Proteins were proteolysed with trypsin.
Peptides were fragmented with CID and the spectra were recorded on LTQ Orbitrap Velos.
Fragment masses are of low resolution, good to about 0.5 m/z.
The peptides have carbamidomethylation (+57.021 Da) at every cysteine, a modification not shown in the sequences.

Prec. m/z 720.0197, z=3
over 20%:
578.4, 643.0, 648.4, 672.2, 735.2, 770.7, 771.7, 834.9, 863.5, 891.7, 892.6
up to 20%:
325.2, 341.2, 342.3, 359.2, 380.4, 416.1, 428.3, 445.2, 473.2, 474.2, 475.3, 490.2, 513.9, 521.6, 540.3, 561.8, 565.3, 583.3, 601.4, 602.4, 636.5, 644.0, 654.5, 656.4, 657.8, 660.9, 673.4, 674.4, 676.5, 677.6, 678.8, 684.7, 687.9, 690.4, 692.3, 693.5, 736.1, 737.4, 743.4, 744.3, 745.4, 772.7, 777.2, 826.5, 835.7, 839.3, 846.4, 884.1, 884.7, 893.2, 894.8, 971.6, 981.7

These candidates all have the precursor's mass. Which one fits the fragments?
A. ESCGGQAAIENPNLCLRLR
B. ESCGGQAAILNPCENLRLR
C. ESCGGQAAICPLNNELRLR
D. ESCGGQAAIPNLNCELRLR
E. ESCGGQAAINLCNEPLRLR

A; ESCGGQAAIENPNLCLRLR.

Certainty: 99%
Peaks accounted for: 359.2: b3-H2O or y5^2; 416.1: b4-H2O or y6^2; 473.2: b5-H2O or y7^2; 521.6: y8^2; 578.4: y9^2; 643.0: y10^2; 648.4: y17^3; 672.2: b7-H2O; 690.4: b7 or y11-H2O^2; 735.2: y12^2; 743.4: b8-H2O; 770.7: y13^2; 834.9: y14^2; 863.5: y15^2; 891.7: y16^2; 971.6: y17^2